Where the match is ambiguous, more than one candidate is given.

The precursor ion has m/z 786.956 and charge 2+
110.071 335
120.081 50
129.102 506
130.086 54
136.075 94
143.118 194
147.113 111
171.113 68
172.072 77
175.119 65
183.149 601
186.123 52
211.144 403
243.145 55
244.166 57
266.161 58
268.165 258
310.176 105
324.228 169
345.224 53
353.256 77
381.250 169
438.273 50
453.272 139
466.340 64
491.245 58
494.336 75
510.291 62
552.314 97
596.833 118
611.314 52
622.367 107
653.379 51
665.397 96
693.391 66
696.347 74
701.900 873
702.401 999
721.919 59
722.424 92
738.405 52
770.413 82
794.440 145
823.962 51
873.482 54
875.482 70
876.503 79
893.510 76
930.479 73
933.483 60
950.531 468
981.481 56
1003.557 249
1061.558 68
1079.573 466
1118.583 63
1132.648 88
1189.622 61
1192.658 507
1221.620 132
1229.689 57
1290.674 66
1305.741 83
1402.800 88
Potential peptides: {"GLPILEGVELNKYK": "99%"}
Modified residues: none; Calculated monoisotopic mass: 1571.8923 Da; Bonds covered: 12 of 13; Observed mass: 1571.897 Da
Fragment annotation: 129.102 is y1-H2O+, 130.086 is y1-NH3+, 136.075 is Imm-Y, 143.118 is a2+, 147.113 is y1+, 171.113 is b2+, 183.149 is int. LP-CO, 211.144 is int. LP, 243.145 is int. NK, 268.165 is b3+, 310.176 is y2+, 324.228 is int. LPI, 353.256 is a4+, 381.250 is b4+, 438.273 is y3+, 453.272 is int. PILE, 466.340 is a5+, 494.336 is b5+, 510.291 is int. PILEG, 552.314 is y4+, 596.833 is y10++, 653.379 is y11++, 665.397 is y5+, 693.391 is y12-NH3++, 701.900 is y12++, 702.401 is y12++ 13C, 794.440 is y6+, 893.510 is y7+, 950.531 is y8+, 1061.558 is y9-H2O+, 1079.573 is y9+, 1192.658 is y10+, 1305.741 is y11+, 1402.800 is y12+

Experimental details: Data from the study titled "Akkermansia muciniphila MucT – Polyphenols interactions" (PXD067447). The biological source of the sample is Akkermansia muciniphila ATCC BAA-835. The study examines how the gut bacterium Akkermansia muciniphila MucT adapts at the proteome level to dietary proanthocyanidins, with attention to iron acquisition and xenosiderophore uptake. Cultures were grown in basal medium with cranberry PACs, grape skin PACs, urolithin A or a vehicle control, in triplicate, and harvested after 12 and 21 hours. The sample: strain: MucT (ATCC BAA-835); material: cells; medium: basal medium; treatment: vehicle control; time: 21 h. Digest: trypsin. Fragment spectra were generated by HCD and measured on Orbitrap Exploris 480.